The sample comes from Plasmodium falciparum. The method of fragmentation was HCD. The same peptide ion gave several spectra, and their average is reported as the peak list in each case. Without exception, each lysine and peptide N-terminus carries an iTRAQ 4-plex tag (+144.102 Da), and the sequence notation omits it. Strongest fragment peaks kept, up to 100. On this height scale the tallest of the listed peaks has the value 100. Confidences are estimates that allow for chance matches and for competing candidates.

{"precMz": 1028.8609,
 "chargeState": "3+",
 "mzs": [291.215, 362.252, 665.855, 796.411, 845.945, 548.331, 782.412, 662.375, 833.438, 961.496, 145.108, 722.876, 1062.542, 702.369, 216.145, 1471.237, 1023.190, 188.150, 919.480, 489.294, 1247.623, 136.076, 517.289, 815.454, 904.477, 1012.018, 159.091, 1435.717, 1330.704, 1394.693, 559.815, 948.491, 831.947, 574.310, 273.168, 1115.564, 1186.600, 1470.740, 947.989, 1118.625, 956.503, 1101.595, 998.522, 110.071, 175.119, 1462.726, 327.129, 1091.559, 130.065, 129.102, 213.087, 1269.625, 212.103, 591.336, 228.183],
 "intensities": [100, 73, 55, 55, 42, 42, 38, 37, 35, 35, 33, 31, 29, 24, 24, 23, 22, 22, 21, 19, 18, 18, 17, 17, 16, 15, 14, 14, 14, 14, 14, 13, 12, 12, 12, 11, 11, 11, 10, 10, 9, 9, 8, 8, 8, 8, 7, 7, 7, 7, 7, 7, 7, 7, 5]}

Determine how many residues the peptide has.
Number of residues: 26.

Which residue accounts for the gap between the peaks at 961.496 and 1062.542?
The peaks are 101.046 apart, matching threonine (T) with residue mass 101.048.

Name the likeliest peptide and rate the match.
AGPFGQLFRPDNFVFGQTGAGNNWAK [almost certain, 99%]

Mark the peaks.
145.11,whole tag
159.09,imm(W)
188.15,a1
213.09,int. PD
216.15,b1
273.17,b2
291.22,y1
327.13,int. PDN
362.25,y2
489.29,a4
517.29,b4
548.33,y3
559.82,b9++
574.31,b5
662.38,y4
665.86,b11++
702.37,b6
722.88,b12++
796.41,b13++
815.45,b7
833.44,y6
845.95,b14++
904.48,y7
919.48,b15++
947.99,b16++
948.49,b16++ isotope
961.50,y8
1012.02,b17++
1023.19,parent-NH3+++
1062.54,y9
1101.60,b9-NH3
1118.63,b9
1247.62,y11
1330.70,b11
1394.69,y12